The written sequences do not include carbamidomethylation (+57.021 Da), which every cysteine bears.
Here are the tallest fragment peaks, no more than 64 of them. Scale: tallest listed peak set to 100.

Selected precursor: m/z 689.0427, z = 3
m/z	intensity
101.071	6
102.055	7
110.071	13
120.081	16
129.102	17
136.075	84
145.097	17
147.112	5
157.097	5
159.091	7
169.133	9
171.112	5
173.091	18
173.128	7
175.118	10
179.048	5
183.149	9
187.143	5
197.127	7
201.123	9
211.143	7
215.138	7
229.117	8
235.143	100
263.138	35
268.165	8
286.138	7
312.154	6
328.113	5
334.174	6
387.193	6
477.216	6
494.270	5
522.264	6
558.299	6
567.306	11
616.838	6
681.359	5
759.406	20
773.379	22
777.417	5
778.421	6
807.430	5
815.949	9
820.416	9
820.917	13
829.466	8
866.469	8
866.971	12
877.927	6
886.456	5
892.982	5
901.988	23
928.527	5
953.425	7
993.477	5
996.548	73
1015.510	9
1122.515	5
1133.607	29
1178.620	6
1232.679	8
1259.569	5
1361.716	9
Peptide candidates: unassigned
Observed mass: 2064.106 Da

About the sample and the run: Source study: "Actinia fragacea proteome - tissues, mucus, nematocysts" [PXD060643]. Species: Actinia fragacea. Conditions of this sample: material: nematocysts; extract: SDT buffer protein extract, trypsin digest. Enzyme used for proteolysis: trypsin. Tandem mass spectra were obtained on Q Exactive HF.